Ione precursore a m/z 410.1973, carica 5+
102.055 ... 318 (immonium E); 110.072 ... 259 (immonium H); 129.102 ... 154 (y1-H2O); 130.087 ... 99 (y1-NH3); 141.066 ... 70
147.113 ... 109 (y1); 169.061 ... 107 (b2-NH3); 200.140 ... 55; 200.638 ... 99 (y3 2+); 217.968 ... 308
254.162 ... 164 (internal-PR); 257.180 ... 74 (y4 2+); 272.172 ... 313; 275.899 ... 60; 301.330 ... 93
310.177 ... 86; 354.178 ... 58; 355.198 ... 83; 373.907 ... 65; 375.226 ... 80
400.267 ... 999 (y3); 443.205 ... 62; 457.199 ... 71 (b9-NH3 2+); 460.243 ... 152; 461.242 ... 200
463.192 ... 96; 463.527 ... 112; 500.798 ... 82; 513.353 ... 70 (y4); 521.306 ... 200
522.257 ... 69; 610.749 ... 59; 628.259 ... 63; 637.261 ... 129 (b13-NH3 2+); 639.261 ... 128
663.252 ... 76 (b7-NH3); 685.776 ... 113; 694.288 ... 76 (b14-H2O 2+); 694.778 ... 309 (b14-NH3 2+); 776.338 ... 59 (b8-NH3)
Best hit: QGGGDHQIHSASDDEIPRK
Conf.: 0.60
Alternatives: another sequence or form [0.40]

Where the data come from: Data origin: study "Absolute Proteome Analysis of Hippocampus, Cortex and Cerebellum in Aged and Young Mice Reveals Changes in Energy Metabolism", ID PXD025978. Derived from Mus musculus. The sample: strain: C57BL/10J; extract: SDS lysate, MED FASP LysC and trypsin digest. Digested with trypsin. Tandem mass spectra were obtained on Q Exactive HF by means of HCD fragmentation.